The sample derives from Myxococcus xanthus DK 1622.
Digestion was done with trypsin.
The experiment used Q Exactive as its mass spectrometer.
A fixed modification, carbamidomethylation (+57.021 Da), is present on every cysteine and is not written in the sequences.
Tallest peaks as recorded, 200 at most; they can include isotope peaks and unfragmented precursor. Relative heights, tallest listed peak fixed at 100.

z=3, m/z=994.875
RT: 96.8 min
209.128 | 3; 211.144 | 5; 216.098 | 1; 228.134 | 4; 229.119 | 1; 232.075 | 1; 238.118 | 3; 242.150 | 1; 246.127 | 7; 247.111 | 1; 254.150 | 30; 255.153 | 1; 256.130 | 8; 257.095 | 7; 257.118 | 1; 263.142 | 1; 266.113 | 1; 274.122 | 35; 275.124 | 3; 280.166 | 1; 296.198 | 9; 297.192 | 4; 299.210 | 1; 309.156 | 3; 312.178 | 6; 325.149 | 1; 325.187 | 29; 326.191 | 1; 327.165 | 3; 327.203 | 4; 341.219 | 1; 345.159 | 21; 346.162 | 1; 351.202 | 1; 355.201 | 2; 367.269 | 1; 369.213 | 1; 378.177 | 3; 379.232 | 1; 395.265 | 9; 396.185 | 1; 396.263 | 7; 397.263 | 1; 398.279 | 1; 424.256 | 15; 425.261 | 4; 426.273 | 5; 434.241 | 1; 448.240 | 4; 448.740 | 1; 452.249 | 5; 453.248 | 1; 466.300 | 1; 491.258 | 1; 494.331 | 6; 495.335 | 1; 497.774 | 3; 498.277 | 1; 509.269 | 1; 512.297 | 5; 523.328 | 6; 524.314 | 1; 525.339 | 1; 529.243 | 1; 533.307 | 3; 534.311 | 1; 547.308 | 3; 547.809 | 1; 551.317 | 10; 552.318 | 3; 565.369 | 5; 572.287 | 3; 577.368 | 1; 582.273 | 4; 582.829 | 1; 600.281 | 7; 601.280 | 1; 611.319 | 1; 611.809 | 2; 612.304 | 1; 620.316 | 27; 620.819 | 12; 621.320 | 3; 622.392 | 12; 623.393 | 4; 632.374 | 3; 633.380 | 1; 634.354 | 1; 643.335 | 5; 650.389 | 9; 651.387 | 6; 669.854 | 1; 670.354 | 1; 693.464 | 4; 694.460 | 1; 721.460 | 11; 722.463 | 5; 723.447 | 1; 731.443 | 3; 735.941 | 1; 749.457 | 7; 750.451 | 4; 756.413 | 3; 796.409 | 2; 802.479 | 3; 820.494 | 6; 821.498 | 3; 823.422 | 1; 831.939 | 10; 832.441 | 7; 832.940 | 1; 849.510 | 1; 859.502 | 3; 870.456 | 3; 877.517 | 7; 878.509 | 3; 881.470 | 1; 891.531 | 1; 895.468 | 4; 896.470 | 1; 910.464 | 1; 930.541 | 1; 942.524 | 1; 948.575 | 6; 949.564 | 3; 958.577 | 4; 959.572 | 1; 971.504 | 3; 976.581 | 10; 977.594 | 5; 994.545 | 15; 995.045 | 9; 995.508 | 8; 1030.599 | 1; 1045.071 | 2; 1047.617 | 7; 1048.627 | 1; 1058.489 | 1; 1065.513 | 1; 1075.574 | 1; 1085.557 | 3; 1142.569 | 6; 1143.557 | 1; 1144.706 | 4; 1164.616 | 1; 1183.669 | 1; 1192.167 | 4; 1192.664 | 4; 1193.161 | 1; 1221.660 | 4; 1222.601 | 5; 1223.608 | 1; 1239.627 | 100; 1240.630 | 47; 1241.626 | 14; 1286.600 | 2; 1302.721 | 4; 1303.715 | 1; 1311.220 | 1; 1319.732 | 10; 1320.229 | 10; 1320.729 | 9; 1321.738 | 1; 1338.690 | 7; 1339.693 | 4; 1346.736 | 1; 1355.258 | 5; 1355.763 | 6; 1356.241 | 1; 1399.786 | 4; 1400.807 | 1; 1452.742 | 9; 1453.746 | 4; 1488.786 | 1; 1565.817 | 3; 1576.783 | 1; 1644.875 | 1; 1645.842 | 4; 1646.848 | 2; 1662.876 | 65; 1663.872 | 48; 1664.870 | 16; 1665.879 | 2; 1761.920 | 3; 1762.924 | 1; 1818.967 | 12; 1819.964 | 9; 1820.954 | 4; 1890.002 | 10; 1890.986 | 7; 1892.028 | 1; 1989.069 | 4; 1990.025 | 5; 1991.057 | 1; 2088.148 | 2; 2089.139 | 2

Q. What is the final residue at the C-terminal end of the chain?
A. R (arginine).

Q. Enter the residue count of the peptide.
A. 29 amino acid residues.

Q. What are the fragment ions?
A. 312.178: y2 +HR; 512.297: y4 +SI; 643.335: y5 +M; 756.413: y6 +L; 870.456: y7 +N; 971.504: y8 +T; 1085.557: y9 +N; 1142.569: y10 +G; 1239.627: y11 +P; 620.316: y11++; 1338.690: y12 +V; 669.854: y12++; 1452.742: y13 +N; 1565.817: y14 +L; 1662.876: y15 +P; 831.939: y15++; 1761.920: y16 +V; 881.470: y16++; 1818.967: y17 +G; 1890.002: y18 +A; 1989.069: y19 +V; 2088.148: y20 +V; 1192.167: y23++ +PVV; 1319.732: y26++ +PGT; 1355.258: y27++ +A; 274.122: b2 +LC; 345.159: b3 +A; 600.281: b6 +PGT; 796.409: b8 +PV; 895.468: b9 +V; 1221.660: b13; 1222.601: y11-NH3; 611.319: y11-H2O++; 611.809: y11-NH3++; 1644.875: y15-H2O; 1645.842: y15-NH3; 823.422: y15-NH3++; 1183.669: y23-NH3++; 1311.220: y26-NH3++; 1346.736: y27-NH3++; 582.273: b6-H2O; 1302.721: b14-H2O; 1399.786: b15-H2O; 246.127: a2; 572.287: a6; 211.144: int. PL; 216.098: int. NT; 228.134: int. LN; 232.075: int. CA; 238.118: int. PGT-H2O; 254.150: int. GVP; 256.130: int. PGT; 296.198: int. PVV; 325.187: int. PLN; 327.165: int. APGT; 327.203: int. LNV; 395.265: int. PVVV; 424.256: int. VPLN; 452.249: int. PGTPV; 494.331: int. PVVVV; 551.317: int. PGTPVV; 565.369: int. PVVVVA; 255.153: int. GVP isotope; 275.124: b2 isotope; 326.191: int. PLN isotope; 346.162: b3 isotope; 425.261: int. VPLN isotope; 453.248: int. PGTPV isotope; 495.335: int. PVVVV isotope; 552.318: int. PGTPVV isotope; 601.280: b6 isotope; 620.819: y11++ isotope; 621.320: y11++ 2nd isotope; 670.354: y12++ isotope; 832.441: y15++ isotope; 832.940: y15++ 2nd isotope; 896.470: b9 isotope; 1192.664: y23++ isotope; 1193.161: y23++ 2nd isotope; 1223.608: y11-NH3 isotope; 1240.630: y11 isotope; 1241.626: y11 2nd isotope; 1303.715: b14-H2O isotope; 1320.229: y26++ isotope; 1320.729: y26++ 2nd isotope; 1339.693: y12 isotope; 1355.763: y27++ isotope; 1453.746: y13 isotope; 1646.848: y15-NH3 isotope; 1663.872: y15 isotope; 1664.870: y15 2nd isotope; 1665.879: y15 3rd isotope; 1762.924: y16 isotope; 1819.964: y17 isotope; 1820.954: y17 2nd isotope; 2089.139: y20 isotope

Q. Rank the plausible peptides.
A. {"LCAPGTPVVVVAGVPLNVPGNTNLMSIHR": "99%"}

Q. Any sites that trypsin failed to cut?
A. No, none.

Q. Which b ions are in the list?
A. b2, b3, b6, b8, b9 and b13.

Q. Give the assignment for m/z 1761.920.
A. The peak at m/z 1761.920 is y16: the last 16 residues (VPLNVPGNTNLMSIHR), charge 1+.

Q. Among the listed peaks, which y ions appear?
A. y2, y4, y5, y6, y7, y8, y9, y10, y11, y12, y13, y14, y15, y16, y17, y18, y19, y20, y23, y26 and y27.